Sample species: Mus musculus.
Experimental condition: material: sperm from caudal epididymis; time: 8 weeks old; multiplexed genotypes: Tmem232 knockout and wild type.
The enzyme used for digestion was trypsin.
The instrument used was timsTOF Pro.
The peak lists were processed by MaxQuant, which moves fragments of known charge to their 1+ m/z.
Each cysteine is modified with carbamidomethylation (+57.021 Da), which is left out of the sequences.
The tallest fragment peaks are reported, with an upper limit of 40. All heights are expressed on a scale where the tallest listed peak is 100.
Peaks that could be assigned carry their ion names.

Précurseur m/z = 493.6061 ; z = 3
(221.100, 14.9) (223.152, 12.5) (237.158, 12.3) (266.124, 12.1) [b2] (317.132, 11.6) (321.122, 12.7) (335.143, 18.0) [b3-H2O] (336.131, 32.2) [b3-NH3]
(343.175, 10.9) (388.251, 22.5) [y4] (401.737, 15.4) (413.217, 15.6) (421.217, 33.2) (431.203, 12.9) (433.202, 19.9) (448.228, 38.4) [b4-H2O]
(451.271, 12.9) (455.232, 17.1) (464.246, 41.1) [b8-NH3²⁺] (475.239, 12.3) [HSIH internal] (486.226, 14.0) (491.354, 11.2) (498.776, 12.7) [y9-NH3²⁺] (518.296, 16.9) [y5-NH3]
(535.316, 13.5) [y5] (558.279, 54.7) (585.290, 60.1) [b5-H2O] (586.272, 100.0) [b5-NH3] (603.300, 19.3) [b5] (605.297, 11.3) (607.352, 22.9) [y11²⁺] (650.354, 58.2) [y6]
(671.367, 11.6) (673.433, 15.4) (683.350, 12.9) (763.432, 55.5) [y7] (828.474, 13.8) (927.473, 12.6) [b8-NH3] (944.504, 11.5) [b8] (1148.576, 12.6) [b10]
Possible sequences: {"QHSIHIIDFGLAK": 0.99}
Mods: none
Error: -5.2 ppm
Share of listed intensity explained: 62%
Cleavages seen: 7 of 12
Protein match: Casein kinase I isoform gamma-2 (Csnk1g2, Q8BVP5)
Protein positions: 181-193